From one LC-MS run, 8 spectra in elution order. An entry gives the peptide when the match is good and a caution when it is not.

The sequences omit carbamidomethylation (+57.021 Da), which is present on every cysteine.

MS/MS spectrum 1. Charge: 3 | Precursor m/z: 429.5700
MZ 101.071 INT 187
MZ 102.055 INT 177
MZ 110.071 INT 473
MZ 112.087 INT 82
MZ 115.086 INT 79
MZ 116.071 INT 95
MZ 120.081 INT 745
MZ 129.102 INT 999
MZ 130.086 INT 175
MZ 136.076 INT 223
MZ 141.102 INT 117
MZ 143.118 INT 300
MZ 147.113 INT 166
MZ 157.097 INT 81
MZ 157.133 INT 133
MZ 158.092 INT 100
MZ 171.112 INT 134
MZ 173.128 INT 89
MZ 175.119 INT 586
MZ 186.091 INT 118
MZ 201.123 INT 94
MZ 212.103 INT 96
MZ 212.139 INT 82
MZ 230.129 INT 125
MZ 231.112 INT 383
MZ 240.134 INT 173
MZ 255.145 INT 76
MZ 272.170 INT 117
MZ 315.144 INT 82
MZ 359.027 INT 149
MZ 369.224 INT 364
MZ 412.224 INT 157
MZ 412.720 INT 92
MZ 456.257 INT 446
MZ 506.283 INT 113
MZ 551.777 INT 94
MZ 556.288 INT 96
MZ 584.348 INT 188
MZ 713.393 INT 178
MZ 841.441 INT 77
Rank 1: QFGLQEKSPPR (0.90)
Calculated mass: 1285.6779 Da | Order taken from the database: Q1-F2, G3-Q5
Peaks accounted for:
mz,ion
101.071,a1
102.055,Imm-E
112.087,Imm-R-NH3
120.081,Imm-F
143.118,int(GL-CO)
158.092,y1-NH3
171.112,int(GL)
175.119,y1
255.145,y2-NH3
272.170,y2
315.144,b3-H2O
369.224,y3
412.224,y7-H2O²⁺
412.720,y7-NH3²⁺
456.257,y4
506.283,y9²⁺
556.288,b5-H2O
584.348,y5
713.393,y6

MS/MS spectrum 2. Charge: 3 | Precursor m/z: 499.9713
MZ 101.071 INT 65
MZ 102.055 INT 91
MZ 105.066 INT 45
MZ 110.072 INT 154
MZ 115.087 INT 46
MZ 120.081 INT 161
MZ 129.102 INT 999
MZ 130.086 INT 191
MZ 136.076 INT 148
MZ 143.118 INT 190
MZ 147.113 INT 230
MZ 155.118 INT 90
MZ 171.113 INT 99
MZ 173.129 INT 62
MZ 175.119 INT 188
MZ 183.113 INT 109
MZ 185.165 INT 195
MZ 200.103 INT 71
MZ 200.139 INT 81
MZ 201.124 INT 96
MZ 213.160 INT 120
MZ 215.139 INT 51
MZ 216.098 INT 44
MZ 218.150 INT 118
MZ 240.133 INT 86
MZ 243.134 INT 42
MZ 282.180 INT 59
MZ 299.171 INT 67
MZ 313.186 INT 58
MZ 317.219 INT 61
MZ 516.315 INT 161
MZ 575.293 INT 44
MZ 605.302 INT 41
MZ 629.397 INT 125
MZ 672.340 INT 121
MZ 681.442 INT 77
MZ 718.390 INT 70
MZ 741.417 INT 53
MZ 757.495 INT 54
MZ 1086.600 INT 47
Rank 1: KAVIEAEKIAQVAK (0.99)
Calculated mass: 1496.8926 Da | Order taken from the database: K1-A2, V3-E7, A10-Q11
Peaks accounted for:
mz,ion
101.071,Imm-Q
102.055,Imm-E
129.102,y1-H2O
130.086,y1-NH3
147.113,y1
183.113,b2-NH3
200.139,b2
201.124,y2-NH3
218.150,y2
282.180,b3-NH3
299.171,int(AQV)
313.186,int(IAQ)
317.219,y3
516.315,y5
629.397,y6
741.417,b7
757.495,y7

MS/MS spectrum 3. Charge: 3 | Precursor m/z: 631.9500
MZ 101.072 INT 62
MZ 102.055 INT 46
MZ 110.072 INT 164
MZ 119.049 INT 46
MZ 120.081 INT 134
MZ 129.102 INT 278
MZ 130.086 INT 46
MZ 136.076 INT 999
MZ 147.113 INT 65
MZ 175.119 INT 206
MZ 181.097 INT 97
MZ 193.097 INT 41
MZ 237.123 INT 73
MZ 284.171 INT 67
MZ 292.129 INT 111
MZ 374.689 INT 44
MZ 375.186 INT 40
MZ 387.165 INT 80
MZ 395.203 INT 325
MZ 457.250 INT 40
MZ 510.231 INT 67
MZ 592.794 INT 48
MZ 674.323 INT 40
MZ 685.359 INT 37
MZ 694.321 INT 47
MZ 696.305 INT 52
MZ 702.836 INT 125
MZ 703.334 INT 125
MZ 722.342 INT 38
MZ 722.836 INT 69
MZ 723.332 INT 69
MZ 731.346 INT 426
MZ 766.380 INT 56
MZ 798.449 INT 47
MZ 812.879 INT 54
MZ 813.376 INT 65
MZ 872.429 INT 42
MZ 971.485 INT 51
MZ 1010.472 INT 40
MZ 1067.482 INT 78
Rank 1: (pyro)-QGTYGGYFRDQKDGYR (0.90)
Calculated mass: 1892.8442 Da | Order taken from the database: Q1-T3, F8-D10, Q11-K12, G14-Y15
Peaks accounted for:
mz,ion
101.072,Imm-Q
120.081,Imm-F
136.076,Imm-Y
175.119,y1
374.689,y6-H2O²⁺
375.186,y6-NH3²⁺
395.203,y3
510.231,y4
592.794,y9²⁺
674.323,y10²⁺
694.321,y11-NH3²⁺
702.836,y11²⁺
703.334,y11²⁺ 13C
722.342,y12-H2O²⁺
722.836,y12-NH3²⁺
723.332,y12-NH3²⁺ 13C
731.346,y12²⁺
766.380,y6
812.879,y13²⁺
813.376,y13²⁺ 13C

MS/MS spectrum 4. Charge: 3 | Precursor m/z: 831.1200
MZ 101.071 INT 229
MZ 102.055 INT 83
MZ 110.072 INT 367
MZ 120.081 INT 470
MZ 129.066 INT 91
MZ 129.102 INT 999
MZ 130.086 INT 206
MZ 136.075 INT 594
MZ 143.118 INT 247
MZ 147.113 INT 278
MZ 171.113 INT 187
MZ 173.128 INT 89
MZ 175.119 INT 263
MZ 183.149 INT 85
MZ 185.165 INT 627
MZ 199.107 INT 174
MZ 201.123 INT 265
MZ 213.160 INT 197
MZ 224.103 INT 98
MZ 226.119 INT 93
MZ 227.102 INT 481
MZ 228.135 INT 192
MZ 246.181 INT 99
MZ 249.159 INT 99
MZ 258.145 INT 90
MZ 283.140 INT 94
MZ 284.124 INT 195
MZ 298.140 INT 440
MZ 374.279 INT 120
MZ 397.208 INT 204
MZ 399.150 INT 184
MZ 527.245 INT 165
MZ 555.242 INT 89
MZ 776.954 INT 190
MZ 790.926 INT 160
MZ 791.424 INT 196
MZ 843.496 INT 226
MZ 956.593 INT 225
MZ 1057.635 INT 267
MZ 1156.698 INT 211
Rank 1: VLN(deam)GPEGDGVPEAVVTLNNQIKVK (0.90)
Calculated mass: 2490.3330 Da | Order taken from the database: V1-L2, N3-V10, P11-V14, N18-I21
Peaks accounted for:
mz,ion
101.071,Imm-Q
102.055,Imm-E
129.102,y1-H2O
130.086,y1-NH3
147.113,y1
185.165,a2
213.160,b2
246.181,y2
284.124,int(GPE)
298.140,int(PEA)
374.279,y3
397.208,int(VPEA)
399.150,int(N(deam)GPE)
555.242,int(PEGDGV)
776.954,y14²⁺
843.496,y7
956.593,y8
1057.635,y9
1156.698,y10

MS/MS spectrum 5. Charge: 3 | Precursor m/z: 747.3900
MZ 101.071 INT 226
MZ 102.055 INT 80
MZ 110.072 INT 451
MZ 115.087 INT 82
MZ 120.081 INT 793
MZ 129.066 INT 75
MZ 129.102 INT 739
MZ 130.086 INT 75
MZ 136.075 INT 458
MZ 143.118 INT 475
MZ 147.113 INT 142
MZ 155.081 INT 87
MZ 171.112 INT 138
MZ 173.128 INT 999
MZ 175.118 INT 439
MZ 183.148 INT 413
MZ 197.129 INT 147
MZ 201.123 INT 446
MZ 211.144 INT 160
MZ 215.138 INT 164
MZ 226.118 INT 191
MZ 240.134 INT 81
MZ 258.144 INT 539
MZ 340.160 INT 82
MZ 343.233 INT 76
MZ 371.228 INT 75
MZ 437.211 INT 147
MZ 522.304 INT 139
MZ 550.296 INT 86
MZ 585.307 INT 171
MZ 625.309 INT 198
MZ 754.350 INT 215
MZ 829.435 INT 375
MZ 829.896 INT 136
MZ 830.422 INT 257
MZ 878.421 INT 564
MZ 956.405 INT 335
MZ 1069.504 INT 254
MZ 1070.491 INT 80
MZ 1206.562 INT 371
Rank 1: TVGLLPPQNIHISDEWYTR via the M+1 peak (0.90)
Calculated mass: 2238.1433 Da | Order taken from the database: T1-V2, P7-I10, H11-I12, S13-D14, W16-T18
Peaks accounted for:
mz,ion
101.071,Imm-Q
102.055,Imm-E
110.072,Imm-H
136.075,Imm-Y
143.118,int(GL-CO)
171.112,int(GL)
173.128,a2
175.118,y1
183.148,int(LP-CO)
201.123,b2
211.144,int(LP)
226.118,int(PQ)
240.134,b3-H2O
258.144,b3
340.160,int(PQN)
343.233,a4
371.228,b4
437.211,int(PPQN)
550.296,int(PPQNI)
625.309,y4
754.350,y5
829.896,y13²⁺
878.421,y14²⁺
956.405,y7
1206.562,y9

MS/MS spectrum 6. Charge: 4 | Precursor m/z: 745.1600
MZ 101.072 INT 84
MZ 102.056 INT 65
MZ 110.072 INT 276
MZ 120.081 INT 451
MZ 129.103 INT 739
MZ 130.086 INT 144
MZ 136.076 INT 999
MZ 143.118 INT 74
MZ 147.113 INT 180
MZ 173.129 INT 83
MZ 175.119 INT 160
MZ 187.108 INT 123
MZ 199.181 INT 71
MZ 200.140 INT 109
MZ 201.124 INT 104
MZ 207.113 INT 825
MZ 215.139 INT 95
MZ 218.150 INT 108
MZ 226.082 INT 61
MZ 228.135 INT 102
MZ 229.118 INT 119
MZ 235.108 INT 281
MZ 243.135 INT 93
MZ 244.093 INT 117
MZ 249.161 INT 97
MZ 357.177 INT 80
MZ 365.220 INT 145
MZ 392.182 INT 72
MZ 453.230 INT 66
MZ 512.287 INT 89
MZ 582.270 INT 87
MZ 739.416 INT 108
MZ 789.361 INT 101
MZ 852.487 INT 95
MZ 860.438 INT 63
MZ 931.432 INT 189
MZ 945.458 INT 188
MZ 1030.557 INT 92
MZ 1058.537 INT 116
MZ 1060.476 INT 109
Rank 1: AYLDVNELKNILKLDGSTHLNIFFAK via the M+1 peak (0.75); alternatively AYLDVN(deam)ELKNILKLDGSTHLNIFFAK (0.05); alternatively AYLDVNELKN(deam)ILKLDGSTHLNIFFAK (0.05)
Peaks accounted for for the first candidate:
mz,ion
102.056,Imm-E
110.072,Imm-H
120.081,Imm-F
129.103,y1-H2O
130.086,y1-NH3
136.076,Imm-Y
147.113,y1
200.140,y2-H2O
201.124,y2-NH3
207.113,a2
215.139,int(EL-CO)
218.150,y2
226.082,int(NE-H2O)
228.135,int(NI)
229.118,int(LD)
235.108,b2
243.135,int(EL)
244.093,int(NE)
357.177,int(NEL)
365.220,y3
392.182,int(YLD)
512.287,y4
739.416,y6

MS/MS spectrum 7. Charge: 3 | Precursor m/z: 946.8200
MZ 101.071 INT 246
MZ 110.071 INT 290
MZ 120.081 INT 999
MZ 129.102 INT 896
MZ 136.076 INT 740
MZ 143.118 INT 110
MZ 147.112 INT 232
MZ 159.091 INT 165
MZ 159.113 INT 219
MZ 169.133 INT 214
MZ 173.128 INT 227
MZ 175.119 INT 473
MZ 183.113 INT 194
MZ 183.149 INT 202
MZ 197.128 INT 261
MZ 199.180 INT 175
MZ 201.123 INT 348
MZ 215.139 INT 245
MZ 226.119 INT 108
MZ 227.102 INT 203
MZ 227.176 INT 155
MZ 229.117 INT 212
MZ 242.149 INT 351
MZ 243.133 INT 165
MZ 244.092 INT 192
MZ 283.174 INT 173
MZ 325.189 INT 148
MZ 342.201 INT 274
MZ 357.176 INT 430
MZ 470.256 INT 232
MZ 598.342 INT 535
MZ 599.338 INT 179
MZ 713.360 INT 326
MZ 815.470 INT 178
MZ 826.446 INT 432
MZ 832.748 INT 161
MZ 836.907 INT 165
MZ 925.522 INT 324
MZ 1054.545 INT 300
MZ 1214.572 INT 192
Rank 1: LQDLLLGPKADEQTTCEVLDYFLR via the M+1 peak (0.90)
Calculated mass: 2836.4317 Da | Order taken from the database: L1-Q2, L5-T15, Y21-L23
Peaks accounted for:
mz,ion
101.071,Imm-Q
120.081,Imm-F
136.076,Imm-Y
175.119,y1
199.180,int(LL-CO)
201.123,int(DL-CO)
227.176,int(LL)
229.117,int(DL)
242.149,b2
244.092,int(QD)
283.174,int(GPK)
342.201,int(DLL)
357.176,b3
470.256,b4
598.342,y4
713.360,y5
826.446,y6
925.522,y7
1054.545,y8
1214.572,y9

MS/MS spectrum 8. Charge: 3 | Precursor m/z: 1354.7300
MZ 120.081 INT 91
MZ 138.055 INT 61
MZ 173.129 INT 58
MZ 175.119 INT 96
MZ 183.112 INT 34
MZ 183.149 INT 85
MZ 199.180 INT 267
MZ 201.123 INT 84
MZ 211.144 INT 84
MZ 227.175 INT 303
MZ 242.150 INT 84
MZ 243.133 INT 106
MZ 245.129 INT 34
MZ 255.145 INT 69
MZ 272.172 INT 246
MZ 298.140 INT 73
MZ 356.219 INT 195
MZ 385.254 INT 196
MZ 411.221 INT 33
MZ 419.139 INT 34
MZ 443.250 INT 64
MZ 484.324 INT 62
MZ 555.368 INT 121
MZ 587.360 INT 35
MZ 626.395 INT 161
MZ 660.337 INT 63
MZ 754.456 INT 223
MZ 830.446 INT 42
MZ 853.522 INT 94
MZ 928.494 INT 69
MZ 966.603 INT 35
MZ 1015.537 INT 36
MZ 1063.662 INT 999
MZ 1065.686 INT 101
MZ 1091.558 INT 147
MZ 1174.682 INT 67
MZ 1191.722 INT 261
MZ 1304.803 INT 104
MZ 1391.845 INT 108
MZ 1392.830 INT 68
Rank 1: LLEVSPGPQLAQHVYPFSSLQCFASLQPLVQAAVLPR via the M+1 peak (0.90)
Calculated mass: 4060.1608 Da | Order taken from the database: V4-A24
Peaks accounted for:
mz,ion
120.081,Imm-F
173.129,int(SL-CO)
175.119,y1
183.112,int(SL-H2O)
183.149,int(PL-CO)
199.180,a2
201.123,int(SL)
211.144,int(PL)
227.175,b2
242.150,int(QL)
243.133,int(LE)
245.129,int(PF)
255.145,y2-NH3
272.172,y2
356.219,b3
385.254,y3
484.324,y4
626.395,y6
660.337,int(PFSSLQ)
754.456,y7
853.522,y8
966.603,y9
1063.662,y10
1174.682,y11-NH3
1191.722,y11
1304.803,y12
1391.845,y13

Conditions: Sample from Homo sapiens. Proteome profiling of primary human dermal fibroblasts and endothelial cells stimulated with interleukin 1-beta, fractionated into secreted, cytoplasmic and nuclear proteins, to define cell type-specific inflammatory signatures. This dataset holds the nuclear protein fraction of stimulated fibroblasts only. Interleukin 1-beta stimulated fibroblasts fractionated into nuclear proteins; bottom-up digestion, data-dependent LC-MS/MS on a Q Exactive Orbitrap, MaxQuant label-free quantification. Digestion: trypsin. The fragmentation method was HCD.